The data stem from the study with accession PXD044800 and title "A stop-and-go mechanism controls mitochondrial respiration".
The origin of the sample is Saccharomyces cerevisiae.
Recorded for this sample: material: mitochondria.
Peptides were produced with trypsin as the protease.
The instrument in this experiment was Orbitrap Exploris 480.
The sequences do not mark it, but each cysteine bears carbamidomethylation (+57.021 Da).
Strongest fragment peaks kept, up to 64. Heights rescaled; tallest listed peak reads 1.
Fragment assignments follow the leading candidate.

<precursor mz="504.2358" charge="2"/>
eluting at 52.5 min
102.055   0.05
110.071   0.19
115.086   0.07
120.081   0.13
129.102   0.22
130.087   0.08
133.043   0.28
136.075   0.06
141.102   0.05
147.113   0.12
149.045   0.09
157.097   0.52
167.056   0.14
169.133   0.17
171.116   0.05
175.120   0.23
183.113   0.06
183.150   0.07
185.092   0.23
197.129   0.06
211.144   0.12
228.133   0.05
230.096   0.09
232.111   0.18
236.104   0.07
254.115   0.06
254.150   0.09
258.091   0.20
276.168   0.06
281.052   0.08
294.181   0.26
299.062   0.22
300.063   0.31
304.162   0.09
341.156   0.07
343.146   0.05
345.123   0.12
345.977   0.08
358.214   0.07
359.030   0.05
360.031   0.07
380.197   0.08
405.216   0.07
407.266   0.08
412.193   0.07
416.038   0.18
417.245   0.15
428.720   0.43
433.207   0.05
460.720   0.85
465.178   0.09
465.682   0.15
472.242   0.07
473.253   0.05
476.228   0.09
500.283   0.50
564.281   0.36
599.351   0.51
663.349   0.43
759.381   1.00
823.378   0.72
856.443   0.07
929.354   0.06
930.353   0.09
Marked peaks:
175.12  y1 +R
304.16  y2 +E
417.25  y3 +I
564.28  y4 +M(ox)
663.35  y5 +V
823.38  y6 +C
412.19  y6++
460.72  y7++ +P
185.09  b2 +SP
345.12  b3 +C
500.28  y4-CH4SO
599.35  y5-CH4SO
759.38  y6-CH4SO
380.20  y6-CH4SO++
428.72  y7-CH4SO++
157.10  a2
102.06  imm E
133.04  imm C(cam)
Proposed sequence: SPCVM(ox)IER (99%)
Molecular formula: C40H70N12O14S2 | Precursor mass error: -0.5 ppm | Backbone bonds with an ion: 7 of 7 | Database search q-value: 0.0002